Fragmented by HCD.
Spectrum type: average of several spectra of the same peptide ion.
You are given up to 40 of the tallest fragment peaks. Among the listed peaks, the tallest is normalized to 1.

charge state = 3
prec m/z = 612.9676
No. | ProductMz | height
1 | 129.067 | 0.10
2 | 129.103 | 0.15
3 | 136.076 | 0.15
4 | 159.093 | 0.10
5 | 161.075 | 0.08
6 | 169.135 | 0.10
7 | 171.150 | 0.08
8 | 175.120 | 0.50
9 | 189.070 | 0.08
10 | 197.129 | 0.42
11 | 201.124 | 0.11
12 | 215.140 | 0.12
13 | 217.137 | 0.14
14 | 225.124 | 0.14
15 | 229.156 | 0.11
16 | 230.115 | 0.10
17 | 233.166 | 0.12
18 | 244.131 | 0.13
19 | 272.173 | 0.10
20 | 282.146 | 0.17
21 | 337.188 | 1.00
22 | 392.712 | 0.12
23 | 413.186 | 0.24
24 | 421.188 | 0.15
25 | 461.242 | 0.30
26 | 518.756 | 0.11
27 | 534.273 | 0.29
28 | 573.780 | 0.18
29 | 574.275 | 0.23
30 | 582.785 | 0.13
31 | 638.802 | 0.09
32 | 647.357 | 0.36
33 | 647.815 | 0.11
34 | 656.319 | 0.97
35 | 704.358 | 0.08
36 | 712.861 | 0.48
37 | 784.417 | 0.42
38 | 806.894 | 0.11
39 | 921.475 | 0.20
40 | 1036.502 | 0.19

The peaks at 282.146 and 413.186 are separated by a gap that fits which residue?
The residue matching the gap of 131.040 is methionine (M), residue mass 131.040.

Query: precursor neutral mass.
The calculation (m/z − 1.00728) × 3 returns 1835.881 Da.

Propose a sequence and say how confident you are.
1) Q[Gln->pyro-Glu]IGMIFQDHHLLMDR (99%)

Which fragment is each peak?
161.075: internal GM-CO; 175.120: y1; 189.070: internal GM; 197.129: a2; 225.124: b2; 282.146: b3; 392.712: y6 2+; 413.186: b4; 421.188: y3; 461.242: y7 2+; 518.756: y8 2+; 534.273: y4; 573.780: y9-H2O 2+; 574.275: y9-NH3 2+; 582.785: y9 2+; 647.357: y5; 656.319: y10 2+; 712.861: y11 2+; 784.417: y6; 806.894: y13 2+; 921.475: y7; 1036.502: y8

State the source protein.
Cell division ATP-binding protein FtsE (ftsE, P0A9R7), residues 80 to 94.

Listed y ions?
y1, y3, y4, y5, y6, y7, y8, y9, y10, y11 and y13.

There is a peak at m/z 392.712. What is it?
m/z 392.712 corresponds to y6 2+, i.e. the last 6 residues (HLLMDR), charge 2+.

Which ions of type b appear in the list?
b2, b3 and b4.